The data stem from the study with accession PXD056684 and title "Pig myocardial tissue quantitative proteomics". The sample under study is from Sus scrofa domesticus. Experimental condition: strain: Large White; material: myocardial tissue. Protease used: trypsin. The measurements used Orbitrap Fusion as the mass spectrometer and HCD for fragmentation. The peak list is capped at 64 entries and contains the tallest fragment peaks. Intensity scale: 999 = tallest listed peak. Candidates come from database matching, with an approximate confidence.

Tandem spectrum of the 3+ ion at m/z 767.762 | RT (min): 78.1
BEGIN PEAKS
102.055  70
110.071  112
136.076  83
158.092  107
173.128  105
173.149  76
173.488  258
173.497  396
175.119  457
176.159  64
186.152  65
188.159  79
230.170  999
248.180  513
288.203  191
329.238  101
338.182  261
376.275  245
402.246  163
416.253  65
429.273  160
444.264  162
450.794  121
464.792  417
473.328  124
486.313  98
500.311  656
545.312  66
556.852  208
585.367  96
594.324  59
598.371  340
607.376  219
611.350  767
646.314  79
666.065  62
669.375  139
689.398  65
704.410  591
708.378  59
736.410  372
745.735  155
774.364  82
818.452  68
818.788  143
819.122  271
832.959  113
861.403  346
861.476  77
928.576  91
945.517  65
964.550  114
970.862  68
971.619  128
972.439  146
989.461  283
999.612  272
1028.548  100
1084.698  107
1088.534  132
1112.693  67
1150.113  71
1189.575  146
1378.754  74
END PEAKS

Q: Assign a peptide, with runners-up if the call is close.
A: (+229.16)-RVLTGTAALTVQSQEDNLR (prob. 99%)

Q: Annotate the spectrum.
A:
175.119,y1
288.203,y2
402.246,y3
646.314,y5
861.403,y7
989.461,y8
1088.534,y9
1189.575,y10
429.273,b6(2+)
928.576,b7
464.792,b7(2+)
999.612,b8
500.311,b8(2+)
1112.693,b9
556.852,b9(2+)
607.376,b10(2+)
158.092,y1-NH3
972.439,y8-NH3
598.371,b10-H2O(2+)
971.619,a8
1084.698,a9
102.055,immonium E
230.170,intact tag

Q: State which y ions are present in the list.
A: y1, y2, y3, y5, y7, y8, y9 and y10.

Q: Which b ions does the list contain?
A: b6, b7, b8, b9 and b10.